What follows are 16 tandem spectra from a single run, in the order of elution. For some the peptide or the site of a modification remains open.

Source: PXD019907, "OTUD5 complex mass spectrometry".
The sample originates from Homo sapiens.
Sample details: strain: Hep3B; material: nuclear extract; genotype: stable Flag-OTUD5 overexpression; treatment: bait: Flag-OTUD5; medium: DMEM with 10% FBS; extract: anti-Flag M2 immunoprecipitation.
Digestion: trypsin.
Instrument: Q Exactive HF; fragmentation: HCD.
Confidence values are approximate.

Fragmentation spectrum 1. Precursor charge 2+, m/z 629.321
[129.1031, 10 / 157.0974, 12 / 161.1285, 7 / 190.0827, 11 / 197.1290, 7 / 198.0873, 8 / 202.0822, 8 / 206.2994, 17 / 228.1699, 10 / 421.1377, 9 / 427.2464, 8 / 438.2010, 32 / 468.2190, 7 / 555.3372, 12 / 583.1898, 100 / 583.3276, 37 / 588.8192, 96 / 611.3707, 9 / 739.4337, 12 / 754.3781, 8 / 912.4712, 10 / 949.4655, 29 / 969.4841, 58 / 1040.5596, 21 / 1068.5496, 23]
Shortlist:
* RGGGVGVGGGGTGVGGG - 0.90
Ions assigned:
- y3, 190.0827
- b5, 427.2464
- a7, 555.3372
- b7, 583.3276
- b12, 912.4712
- b13, 969.4841
- a14, 1040.5596
- b14, 1068.5496

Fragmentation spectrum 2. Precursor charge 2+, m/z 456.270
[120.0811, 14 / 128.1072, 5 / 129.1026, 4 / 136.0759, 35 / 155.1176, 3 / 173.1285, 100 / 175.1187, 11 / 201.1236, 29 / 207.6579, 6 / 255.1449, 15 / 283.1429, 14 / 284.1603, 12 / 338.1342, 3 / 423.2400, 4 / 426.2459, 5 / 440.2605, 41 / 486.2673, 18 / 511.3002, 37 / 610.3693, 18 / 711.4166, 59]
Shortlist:
* TVTVAPAPR - 0.99
Ions assigned:
- a2, 173.1285
- y1, 175.1187
- b2, 201.1236
- y2-NH3, 255.1449
- b3-H2O, 284.1603
- y4-NH3, 423.2400
- y4, 440.2605
- y5, 511.3002
- y6, 610.3693
- y7, 711.4166

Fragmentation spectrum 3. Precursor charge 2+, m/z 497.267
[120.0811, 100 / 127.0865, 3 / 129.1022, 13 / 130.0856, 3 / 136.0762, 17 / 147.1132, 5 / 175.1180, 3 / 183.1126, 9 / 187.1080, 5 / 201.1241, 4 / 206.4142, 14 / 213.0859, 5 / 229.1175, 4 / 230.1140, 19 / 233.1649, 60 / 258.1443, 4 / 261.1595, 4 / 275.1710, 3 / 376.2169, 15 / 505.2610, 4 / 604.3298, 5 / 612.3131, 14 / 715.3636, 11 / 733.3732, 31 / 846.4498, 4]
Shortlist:
* FIEVETQK - 0.99
Ions assigned:
- F immonium, 120.0811
- y1-H2O, 129.1022
- y1-NH3, 130.0856
- y1, 147.1132
- internal EV-CO, 201.1241
- internal EV, 229.1175
- internal TQ, 230.1140
- a2, 233.1649
- y2-NH3, 258.1443
- b2, 261.1595
- y2, 275.1710
- y3, 376.2169
- y4, 505.2610
- y5, 604.3298
- y6-H2O, 715.3636
- y6, 733.3732
- y7, 846.4498

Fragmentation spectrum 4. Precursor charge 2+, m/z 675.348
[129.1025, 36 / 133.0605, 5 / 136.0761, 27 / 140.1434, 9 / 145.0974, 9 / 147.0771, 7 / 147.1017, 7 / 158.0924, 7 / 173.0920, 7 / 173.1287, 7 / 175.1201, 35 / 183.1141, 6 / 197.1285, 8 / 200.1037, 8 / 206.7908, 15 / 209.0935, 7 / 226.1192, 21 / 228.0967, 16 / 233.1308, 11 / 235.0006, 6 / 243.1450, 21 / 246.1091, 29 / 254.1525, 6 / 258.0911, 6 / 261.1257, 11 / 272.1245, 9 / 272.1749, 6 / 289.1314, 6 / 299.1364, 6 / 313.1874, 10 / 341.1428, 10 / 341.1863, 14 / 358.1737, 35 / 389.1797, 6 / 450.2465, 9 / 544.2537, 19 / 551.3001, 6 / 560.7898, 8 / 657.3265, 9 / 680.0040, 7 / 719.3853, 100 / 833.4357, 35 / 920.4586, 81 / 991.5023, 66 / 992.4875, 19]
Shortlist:
* SGTLASNPATFQR - 0.99
Ions assigned:
- internal AT-CO, 145.0974
- y1-NH3, 158.0924
- internal AT, 173.0920
- y1, 175.1201
- b3-H2O, 228.0967
- b3, 246.1091
- internal SNP, 299.1364
- b4-H2O, 341.1863
- y3, 450.2465
- y4, 551.3001
- y6, 719.3853
- y7, 833.4357
- y8, 920.4586
- y9, 991.5023

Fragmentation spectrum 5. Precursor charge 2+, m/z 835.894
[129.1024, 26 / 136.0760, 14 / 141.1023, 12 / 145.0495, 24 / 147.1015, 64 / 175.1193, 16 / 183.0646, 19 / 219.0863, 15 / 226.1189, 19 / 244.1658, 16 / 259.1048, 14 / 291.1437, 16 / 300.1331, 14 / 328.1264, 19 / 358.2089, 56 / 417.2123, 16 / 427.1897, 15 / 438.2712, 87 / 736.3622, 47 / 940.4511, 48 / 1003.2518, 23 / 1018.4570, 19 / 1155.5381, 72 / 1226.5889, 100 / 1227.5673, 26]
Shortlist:
* SGGGSVASQGFGFSSPNK - 0.90
Ions assigned:
- y1-H2O, 129.1024
- b4, 259.1048
- b5-H2O, 328.1264
- y3, 358.2089
- b6-H2O, 427.1897
- y7, 736.3622
- y9, 940.4511
- y11, 1155.5381
- y12, 1226.5889

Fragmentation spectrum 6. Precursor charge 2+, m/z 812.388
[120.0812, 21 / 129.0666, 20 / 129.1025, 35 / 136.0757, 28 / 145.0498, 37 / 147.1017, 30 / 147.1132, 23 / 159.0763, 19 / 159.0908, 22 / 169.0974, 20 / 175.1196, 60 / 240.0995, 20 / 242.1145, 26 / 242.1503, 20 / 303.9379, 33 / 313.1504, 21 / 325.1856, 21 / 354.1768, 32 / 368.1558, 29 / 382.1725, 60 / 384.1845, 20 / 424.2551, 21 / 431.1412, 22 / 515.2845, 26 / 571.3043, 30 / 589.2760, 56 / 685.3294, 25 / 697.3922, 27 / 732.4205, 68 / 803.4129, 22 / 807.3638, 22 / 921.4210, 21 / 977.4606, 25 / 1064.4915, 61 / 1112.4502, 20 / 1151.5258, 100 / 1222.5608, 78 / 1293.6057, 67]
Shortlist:
* SATAAASSGLEEWTSR - 0.99
Ions assigned:
- b2, 159.0763
- W immonium, 159.0908
- y1, 175.1196
- b3-H2O, 242.1145
- b4-H2O, 313.1504
- b5-H2O, 384.1845
- y6, 807.3638
- y8, 977.4606
- y9, 1064.4915
- y10, 1151.5258
- y11, 1222.5608
- y12, 1293.6057

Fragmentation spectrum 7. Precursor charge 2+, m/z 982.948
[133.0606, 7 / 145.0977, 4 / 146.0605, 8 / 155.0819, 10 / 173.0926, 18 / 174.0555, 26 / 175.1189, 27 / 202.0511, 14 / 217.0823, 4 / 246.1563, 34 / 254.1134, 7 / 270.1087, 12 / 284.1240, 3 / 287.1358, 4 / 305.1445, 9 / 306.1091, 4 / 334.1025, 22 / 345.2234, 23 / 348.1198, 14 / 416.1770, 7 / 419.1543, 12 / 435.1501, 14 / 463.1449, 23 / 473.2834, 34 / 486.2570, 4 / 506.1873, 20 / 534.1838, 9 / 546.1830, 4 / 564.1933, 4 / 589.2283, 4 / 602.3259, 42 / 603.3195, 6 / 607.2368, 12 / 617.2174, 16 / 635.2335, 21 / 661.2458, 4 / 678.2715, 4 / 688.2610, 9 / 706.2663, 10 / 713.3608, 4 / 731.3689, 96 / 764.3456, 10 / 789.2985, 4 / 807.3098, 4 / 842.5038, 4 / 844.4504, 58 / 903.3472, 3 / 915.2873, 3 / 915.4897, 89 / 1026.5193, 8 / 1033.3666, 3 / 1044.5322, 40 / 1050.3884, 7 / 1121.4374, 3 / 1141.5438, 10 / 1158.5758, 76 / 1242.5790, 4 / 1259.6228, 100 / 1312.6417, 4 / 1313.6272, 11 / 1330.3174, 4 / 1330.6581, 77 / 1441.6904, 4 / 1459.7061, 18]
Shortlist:
* ATDW[+31.9898]EATNEAIEEQVAR - 0.90
Ions assigned:
- a2, 145.0977
- b2-H2O, 155.0819
- b2, 173.0926
- y1, 175.1189
- internal TD, 217.0823
- y2, 246.1563
- b3-H2O, 270.1087
- internal ATN, 287.1358
- internal DW[+31.9898]-CO, 306.1091
- internal DW[+31.9898], 334.1025
- y3, 345.2234
- internal W[+31.9898]E, 348.1198
- internal EATN, 416.1770
- internal W[+31.9898]EA, 419.1543
- internal TDW[+31.9898], 435.1501
- internal DW[+31.9898]E, 463.1449
- y4, 473.2834
- b4, 506.1873
- internal DW[+31.9898]EA, 534.1838
- internal TDW[+31.9898]E, 564.1933
- y5, 602.3259
- a5, 607.2368
- b5-H2O, 617.2174
- b5, 635.2335
- a6, 678.2715
- b6-H2O, 688.2610
- b6, 706.2663
- y6-H2O, 713.3608
- y6, 731.3689
- b7-H2O, 789.2985
- b7, 807.3098
- y7, 844.4504
- b8-H2O, 903.3472
- y8, 915.4897
- y9-H2O, 1026.5193
- b9-NH3, 1033.3666
- y9, 1044.5322
- b10, 1121.4374
- y10-NH3, 1141.5438
- y10, 1158.5758
- y11, 1259.6228
- y12-H2O, 1312.6417
- y12-NH3, 1313.6272
- y12, 1330.6581
- y13-H2O, 1441.6904
- y13, 1459.7061

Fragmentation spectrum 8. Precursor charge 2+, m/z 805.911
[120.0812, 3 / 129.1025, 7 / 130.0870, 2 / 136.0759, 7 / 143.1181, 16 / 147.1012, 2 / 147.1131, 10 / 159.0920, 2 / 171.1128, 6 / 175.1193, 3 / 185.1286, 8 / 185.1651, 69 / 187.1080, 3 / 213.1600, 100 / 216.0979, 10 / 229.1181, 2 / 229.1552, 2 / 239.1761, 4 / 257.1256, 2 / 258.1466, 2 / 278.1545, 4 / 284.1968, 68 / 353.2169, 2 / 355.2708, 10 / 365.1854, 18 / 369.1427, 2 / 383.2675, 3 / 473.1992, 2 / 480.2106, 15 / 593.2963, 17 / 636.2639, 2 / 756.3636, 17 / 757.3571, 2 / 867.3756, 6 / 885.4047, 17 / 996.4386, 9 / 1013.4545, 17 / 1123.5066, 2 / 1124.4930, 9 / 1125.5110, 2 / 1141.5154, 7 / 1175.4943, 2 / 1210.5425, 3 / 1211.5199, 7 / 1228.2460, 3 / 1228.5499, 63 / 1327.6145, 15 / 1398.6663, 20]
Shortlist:
* VLAVSQQEYLDSMK - 0.99
Ions assigned:
- y1-H2O, 129.1025
- y1-NH3, 130.0870
- Y immonium, 136.0759
- internal AV-CO, 143.1181
- y1, 147.1131
- internal AV, 171.1128
- internal LA, 185.1286
- a2, 185.1651
- internal VS, 187.1080
- b2, 213.1600
- internal SQ, 216.0979
- internal LD, 229.1181
- internal QQ, 257.1256
- internal AVS, 258.1466
- y2, 278.1545
- b3, 284.1968
- a4, 355.2708
- y3, 365.1854
- b4, 383.2675
- internal SQQE, 473.1992
- y4, 480.2106
- y5, 593.2963
- y6, 756.3636
- y7-H2O, 867.3756
- y7, 885.4047
- y8-NH3, 996.4386
- y8, 1013.4545
- y9-H2O, 1123.5066
- y9-NH3, 1124.4930
- y9, 1141.5154
- y10-H2O, 1210.5425
- y10-NH3, 1211.5199
- y10, 1228.5499
- y11, 1327.6145
- y12, 1398.6663

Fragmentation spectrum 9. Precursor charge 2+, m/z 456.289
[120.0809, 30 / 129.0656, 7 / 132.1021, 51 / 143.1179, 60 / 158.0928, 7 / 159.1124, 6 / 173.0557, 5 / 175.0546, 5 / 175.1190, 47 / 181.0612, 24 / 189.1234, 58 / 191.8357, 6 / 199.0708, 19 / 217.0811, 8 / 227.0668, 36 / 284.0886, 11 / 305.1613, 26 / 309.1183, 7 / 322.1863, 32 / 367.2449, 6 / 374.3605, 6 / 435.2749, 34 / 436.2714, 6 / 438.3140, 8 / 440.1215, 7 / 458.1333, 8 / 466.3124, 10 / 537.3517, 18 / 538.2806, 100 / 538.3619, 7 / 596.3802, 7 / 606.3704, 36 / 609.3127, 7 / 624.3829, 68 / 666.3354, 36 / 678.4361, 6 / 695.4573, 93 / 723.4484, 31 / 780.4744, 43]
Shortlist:
* RPLVASVGL - 0.99
Ions assigned:
- y1, 132.1021
- y2, 189.1234
- b3, 367.2449
- b4, 466.3124
- b5, 537.3517
- b6-H2O, 606.3704
- b6, 624.3829
- a7, 695.4573
- b7, 723.4484
- b8, 780.4744

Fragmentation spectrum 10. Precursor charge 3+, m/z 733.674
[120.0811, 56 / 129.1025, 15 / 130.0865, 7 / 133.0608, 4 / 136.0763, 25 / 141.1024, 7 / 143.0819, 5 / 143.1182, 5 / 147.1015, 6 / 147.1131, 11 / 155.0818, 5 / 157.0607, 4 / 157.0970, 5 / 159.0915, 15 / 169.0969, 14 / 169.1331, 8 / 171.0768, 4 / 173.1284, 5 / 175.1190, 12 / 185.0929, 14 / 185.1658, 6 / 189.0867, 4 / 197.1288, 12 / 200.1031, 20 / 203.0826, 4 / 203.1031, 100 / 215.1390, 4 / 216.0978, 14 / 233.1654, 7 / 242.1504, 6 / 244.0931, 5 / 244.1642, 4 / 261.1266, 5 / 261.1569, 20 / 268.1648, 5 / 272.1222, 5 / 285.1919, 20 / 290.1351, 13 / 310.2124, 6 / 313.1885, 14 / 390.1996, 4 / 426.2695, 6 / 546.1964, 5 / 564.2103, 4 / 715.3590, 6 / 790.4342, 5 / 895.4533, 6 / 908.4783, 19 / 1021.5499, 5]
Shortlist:
* AAGLLGANSASFSQASGNM[+15.9949]GTSPS - 0.90
Ions assigned:
- F immonium, 120.0811
- b2, 143.0819
- internal TS-H2O, 171.0768
- y2-H2O, 185.0929
- internal TS, 189.0867
- b3, 200.1031
- y2, 203.1031
- internal SQ, 216.0978
- internal AGL, 242.1504
- y3-H2O, 272.1222
- a4, 285.1919
- y3, 290.1351
- b4, 313.1885
- b5, 426.2695

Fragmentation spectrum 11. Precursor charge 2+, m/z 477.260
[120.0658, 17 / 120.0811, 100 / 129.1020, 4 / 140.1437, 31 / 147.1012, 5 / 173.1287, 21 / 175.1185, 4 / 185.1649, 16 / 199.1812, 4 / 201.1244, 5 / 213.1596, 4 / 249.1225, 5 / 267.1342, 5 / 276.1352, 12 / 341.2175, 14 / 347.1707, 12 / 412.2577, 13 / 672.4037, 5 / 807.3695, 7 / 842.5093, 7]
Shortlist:
* LVQAFQFT - 0.99
Ions assigned:
- y1, 120.0658
- F immonium, 120.0811
- a2, 185.1649
- b2, 213.1596
- y2-H2O, 249.1225
- y2, 267.1342
- internal FQ, 276.1352
- b3, 341.2175
- internal QAF, 347.1707
- b4, 412.2577

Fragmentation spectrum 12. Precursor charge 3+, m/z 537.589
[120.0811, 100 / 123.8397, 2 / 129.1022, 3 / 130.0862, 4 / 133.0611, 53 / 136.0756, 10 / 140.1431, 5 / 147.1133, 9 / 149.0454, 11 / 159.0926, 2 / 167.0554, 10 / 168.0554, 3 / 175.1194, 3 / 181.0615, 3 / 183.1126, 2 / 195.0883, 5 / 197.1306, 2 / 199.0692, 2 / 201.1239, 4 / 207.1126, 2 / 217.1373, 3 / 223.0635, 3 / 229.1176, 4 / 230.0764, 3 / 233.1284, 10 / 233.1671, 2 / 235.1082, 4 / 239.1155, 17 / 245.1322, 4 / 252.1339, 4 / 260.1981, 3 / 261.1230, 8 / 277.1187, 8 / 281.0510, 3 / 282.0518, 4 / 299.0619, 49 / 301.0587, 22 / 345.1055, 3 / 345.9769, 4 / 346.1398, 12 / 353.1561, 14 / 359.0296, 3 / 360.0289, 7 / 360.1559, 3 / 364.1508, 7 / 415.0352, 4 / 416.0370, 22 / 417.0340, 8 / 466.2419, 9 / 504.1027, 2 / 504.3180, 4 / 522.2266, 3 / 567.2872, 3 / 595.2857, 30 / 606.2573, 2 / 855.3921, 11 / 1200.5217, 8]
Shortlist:
* THNLEPYFESFIN - 0.99
Ions assigned:
- F immonium, 120.0811
- y1, 133.0611
- Y immonium, 136.0756
- internal SF-CO, 207.1126
- y2-NH3, 229.1176
- internal PY-CO, 233.1284
- internal SF, 235.1082
- b2, 239.1155
- internal PY, 261.1230
- internal FE, 277.1187
- internal FES-H2O, 346.1398
- b3, 353.1561
- internal FES, 364.1508
- b4, 466.2419
- a5, 567.2872
- b5, 595.2857
- b7, 855.3921
- b10-H2O, 1200.5217

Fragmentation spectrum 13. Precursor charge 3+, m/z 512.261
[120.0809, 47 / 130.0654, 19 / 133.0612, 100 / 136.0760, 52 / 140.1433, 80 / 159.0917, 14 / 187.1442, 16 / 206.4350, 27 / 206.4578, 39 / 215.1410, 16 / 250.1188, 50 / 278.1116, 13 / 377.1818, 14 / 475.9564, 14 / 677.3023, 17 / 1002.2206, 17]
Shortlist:
* NYVNWIQQTIAAN - 0.85
Ions assigned:
- y1, 133.0612
- Y immonium, 136.0760
- W immonium, 159.0917
- internal TI-CO, 187.1442
- internal TI, 215.1410
- a2, 250.1188
- b2, 278.1116
- b3, 377.1818
- b5, 677.3023

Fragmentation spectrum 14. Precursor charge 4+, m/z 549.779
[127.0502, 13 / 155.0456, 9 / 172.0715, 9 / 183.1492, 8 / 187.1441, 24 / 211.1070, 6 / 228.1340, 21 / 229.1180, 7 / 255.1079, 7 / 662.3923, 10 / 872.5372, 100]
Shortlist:
* AVGAGFC[+57.0215]DGLGFGDNTKAAVIR - 0.30
Ions assigned:
- b3, 228.1340
- y8, 872.5372

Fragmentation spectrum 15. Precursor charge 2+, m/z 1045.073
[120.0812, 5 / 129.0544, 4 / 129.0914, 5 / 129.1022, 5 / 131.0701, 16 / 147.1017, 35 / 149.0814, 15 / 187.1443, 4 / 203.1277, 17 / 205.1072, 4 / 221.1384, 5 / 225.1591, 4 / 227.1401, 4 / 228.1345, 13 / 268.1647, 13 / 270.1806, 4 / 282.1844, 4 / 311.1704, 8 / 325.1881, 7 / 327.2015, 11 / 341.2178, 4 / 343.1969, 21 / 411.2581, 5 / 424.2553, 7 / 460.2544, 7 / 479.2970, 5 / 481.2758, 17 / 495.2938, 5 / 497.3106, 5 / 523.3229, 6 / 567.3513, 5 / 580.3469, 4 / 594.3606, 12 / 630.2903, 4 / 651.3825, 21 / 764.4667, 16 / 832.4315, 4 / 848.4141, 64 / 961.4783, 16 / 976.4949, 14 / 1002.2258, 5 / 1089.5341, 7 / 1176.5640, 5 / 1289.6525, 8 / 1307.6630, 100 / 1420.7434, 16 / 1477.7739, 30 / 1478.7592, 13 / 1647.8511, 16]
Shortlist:
* ATIGVGLGLPSFKPGFAEQSL - 0.90
Ions assigned:
- F immonium, 120.0812
- internal GLG, 228.1345
- b3-H2O, 268.1647
- internal IGV, 270.1806
- b4-H2O, 325.1881
- internal IGVG, 327.2015
- internal GLGL, 341.2178
- b4, 343.1969
- b5-H2O, 424.2553
- internal PSFK, 460.2544
- b6-H2O, 481.2758
- b7-H2O, 594.3606
- internal PGFAEQ, 630.2903
- b8-H2O, 651.3825
- b9-H2O, 764.4667
- y8, 848.4141
- y9, 976.4949
- y12-H2O, 1289.6525
- y12, 1307.6630
- y13, 1420.7434
- y14, 1477.7739
- y16, 1647.8511

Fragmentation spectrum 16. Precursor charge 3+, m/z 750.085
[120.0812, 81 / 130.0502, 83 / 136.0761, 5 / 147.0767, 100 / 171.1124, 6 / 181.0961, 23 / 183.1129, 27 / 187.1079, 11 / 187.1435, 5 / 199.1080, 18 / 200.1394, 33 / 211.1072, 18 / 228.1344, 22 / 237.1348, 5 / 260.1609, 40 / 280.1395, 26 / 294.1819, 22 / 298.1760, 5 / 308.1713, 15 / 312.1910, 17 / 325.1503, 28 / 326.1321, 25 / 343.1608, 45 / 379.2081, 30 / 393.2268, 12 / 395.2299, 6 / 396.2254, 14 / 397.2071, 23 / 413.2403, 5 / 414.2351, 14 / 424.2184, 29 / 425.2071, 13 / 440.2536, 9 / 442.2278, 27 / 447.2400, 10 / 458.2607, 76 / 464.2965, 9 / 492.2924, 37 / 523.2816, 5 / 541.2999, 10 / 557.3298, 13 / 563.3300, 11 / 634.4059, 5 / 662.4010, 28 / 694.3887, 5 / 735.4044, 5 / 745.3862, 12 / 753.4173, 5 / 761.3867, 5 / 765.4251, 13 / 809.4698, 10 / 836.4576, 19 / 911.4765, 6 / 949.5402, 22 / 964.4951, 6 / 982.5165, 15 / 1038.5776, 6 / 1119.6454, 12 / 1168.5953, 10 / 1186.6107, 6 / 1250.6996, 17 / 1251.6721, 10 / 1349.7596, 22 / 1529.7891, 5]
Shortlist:
* QVDVPTLTGAFGILAAHVPTLQ - 0.99
Ions assigned:
- F immonium, 120.0812
- y1-NH3, 130.0502
- y1, 147.0767
- internal GI, 171.1124
- internal PT-H2O, 181.0961
- internal PT, 199.1080
- a2, 200.1394
- b2-NH3, 211.1072
- b2, 228.1344
- internal HV, 237.1348
- y2, 260.1609
- internal AAH, 280.1395
- internal PTL-H2O, 294.1819
- internal VPT, 298.1760
- internal AHV, 308.1713
- internal PTL, 312.1910
- b3-H2O, 325.1503
- b3-NH3, 326.1321
- b3, 343.1608
- internal AAHV, 379.2081
- internal LAAH, 393.2268
- internal PTLT, 413.2403
- a4, 414.2351
- b4-H2O, 424.2184
- b4-NH3, 425.2071
- y4-H2O, 440.2536
- b4, 442.2278
- y4, 458.2607
- internal PTLTGA, 541.2999
- y5, 557.3298
- y6, 694.3887
- b7-H2O, 735.4044
- b7, 753.4173
- y7, 765.4251
- y8, 836.4576
- b9, 911.4765
- y9, 949.5402
- b10, 982.5165
- y11, 1119.6454
- b12-H2O, 1168.5953
- b12, 1186.6107